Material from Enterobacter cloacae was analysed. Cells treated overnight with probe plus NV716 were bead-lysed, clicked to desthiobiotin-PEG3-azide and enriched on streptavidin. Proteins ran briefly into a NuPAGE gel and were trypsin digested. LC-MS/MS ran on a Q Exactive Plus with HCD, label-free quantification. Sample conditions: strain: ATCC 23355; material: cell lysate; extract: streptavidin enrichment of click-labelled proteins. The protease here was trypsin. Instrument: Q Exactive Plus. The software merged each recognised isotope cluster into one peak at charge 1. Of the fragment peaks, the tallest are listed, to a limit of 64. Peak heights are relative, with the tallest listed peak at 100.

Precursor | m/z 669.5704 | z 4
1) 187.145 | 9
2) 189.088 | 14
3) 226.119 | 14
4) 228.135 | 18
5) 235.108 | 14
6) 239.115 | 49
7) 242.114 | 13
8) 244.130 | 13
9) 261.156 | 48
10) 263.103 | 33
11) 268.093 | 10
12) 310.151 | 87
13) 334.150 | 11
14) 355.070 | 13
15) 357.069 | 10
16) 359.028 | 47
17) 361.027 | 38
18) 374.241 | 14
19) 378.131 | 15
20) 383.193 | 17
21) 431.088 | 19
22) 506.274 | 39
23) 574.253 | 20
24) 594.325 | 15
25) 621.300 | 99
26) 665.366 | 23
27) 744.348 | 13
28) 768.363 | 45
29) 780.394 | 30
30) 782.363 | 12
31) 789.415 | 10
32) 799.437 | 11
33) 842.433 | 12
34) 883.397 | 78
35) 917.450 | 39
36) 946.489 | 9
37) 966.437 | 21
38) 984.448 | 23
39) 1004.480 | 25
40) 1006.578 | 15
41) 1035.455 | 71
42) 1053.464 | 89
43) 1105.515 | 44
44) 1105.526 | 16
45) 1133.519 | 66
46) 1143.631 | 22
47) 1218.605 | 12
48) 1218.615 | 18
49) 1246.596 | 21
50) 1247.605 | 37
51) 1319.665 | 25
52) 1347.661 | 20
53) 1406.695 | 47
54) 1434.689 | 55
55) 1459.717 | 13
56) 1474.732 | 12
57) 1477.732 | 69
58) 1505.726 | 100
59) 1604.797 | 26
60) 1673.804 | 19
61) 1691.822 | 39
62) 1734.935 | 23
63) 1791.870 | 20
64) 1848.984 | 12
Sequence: THAPVDFDTSVAS[Formyl]TITSHDAGYINK (prob. 40%); else THAPVDFDTSVAST[Formyl]ITSHDAGYINK (prob. 25%); else THAPVDFDTSVASTIT[Formyl]SHDAGYINK (prob. 15%)
The site of the modification is ambiguous.
Fragment ions (best match): y2 at 261.156; y3 at 374.241; y5 at 594.325; y6 at 665.366; y7 at 780.394; y8 at 917.450; y9 at 1004.480; y10 at 1105.526; y11 at 1218.615; y12 at 1319.665; y13 at 1434.689; y14 at 1505.726; y15 at 1604.797; y16 at 1691.822; b2 at 239.115; b3 at 310.151; b5 at 506.274; b6 at 621.300; b7 at 768.363; b8 at 883.397; b9 at 984.448; y2-NH3 at 244.130; y16-H2O at 1673.804; b9-H2O at 966.437; b10-H2O at 1053.464; int TS at 189.088; int IN at 228.135; int DF-CO at 235.108; int DF at 263.103; int DFD at 378.131; int APVD at 383.193; int PVDFD at 574.253